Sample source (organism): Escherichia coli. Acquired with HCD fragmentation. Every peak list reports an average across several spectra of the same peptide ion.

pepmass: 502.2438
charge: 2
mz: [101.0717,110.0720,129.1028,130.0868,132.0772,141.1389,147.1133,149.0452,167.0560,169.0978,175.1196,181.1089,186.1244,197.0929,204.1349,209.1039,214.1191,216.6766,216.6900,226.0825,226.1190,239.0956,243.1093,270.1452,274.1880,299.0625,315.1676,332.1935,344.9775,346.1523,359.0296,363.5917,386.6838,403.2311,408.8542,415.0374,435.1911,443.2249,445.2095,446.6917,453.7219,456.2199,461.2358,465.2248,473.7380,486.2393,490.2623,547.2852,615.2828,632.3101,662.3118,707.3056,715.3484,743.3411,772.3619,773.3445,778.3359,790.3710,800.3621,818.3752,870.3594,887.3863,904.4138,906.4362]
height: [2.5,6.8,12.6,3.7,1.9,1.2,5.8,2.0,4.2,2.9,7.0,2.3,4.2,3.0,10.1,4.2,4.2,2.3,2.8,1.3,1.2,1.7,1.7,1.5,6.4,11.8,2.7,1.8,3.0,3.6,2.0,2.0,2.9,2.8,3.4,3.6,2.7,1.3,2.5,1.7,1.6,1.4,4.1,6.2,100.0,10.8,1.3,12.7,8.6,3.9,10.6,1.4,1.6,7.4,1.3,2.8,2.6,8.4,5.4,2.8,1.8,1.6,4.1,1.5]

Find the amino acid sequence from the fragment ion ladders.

With m/z 502.2438 and charge 2+, the precursor has a neutral mass of 1002.473 Da.

y-ion ladder, read starting at the C-terminus, from H2O plus a proton (19.018):
y1 175.1196: +156.1018 = R
y2 274.1880: +99.0684 = V
y3 403.2311: +129.0431 = E
y4 490.2623: +87.0312 = S
y5 547.2852: +57.0229 = G
y6 662.3118: +115.0266 = D
y7 790.3710: +128.0592 = Q
y8 904.4138: +114.0428 = N
From the last y ion to the intact peptide (MH+): 99.07 = V

Matched peptide: VNQDGSEVR. Calculated mass: 1002.473 Da.

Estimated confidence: 0.99
Peak labels:
y5: 547.2852
y6: 662.3118
y7: 790.3710
y1: 175.1196
y2: 274.1880
a2: 186.1244
b2: 214.1191
y8: 904.4138
b2-NH3: 197.0929
y7-H2O++: 386.6838
y3: 403.2311
y7-NH3: 773.3445
imm Q: 101.0717
y8-NH3: 887.3863
y4: 490.2623
y7-H2O: 772.3619